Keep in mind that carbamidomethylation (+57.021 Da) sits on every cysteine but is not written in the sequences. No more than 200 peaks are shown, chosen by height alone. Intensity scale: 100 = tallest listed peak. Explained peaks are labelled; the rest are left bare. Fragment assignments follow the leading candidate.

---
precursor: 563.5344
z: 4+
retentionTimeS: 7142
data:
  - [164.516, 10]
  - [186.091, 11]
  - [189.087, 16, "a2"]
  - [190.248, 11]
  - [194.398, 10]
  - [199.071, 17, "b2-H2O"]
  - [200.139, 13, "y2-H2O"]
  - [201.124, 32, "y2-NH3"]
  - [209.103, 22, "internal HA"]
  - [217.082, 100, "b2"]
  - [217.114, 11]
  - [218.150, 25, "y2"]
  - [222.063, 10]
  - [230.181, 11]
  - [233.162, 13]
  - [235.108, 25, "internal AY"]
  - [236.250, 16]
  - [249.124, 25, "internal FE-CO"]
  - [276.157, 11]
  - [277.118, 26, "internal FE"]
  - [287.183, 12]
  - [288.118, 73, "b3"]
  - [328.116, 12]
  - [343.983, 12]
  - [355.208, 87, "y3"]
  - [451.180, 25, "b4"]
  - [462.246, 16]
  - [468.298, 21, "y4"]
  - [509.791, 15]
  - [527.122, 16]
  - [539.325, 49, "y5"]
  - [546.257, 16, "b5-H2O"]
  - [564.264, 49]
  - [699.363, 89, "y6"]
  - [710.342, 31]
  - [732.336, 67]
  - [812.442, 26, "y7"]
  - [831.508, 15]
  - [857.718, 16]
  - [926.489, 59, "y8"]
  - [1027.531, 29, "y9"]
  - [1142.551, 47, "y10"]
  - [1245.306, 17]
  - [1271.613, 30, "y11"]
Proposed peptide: SEAYLVGLFEDTNLCAIHAK
Assignment confidence: 99%
Also possible: none close
Modified residues: only the fixed ones
Formula: C100H155N25O32S
Calculated mass: 2250.0991 Da
Error: +4.2 ppm
Explained intensity: 68%
Termini: one end was not made by the enzyme
Residues the ladder does not order: S1-E2, L5-F9, A19-K20

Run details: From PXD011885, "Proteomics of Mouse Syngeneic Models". The origin of the sample is Mus musculus. Ten commonly used mouse syngeneic tumor models were characterised by proteomics, alongside genomics and transcriptomics, to compare them with human tumors for immuno-oncology model selection. Cells grown in vitro and tumors grown in immunocompetent strain-matched mice were split into membrane-enriched and soluble fractions. These runs are membrane fractions, one per model. Lysis in 100 mM sodium carbonate; 20,000 g pellet as membrane fraction solubilised in RIPA; FASP digestion with trypsin/LysC; nano-LC C18 EASY-Spray column on Q Exactive, label-free (LFQ). Recorded for this sample: strain: LLCsr; tumor type: lung cancer; extract: membrane-enriched fraction. The digesting enzyme was trypsin. The spectra come from Q Exactive, and fragmentation was by HCD.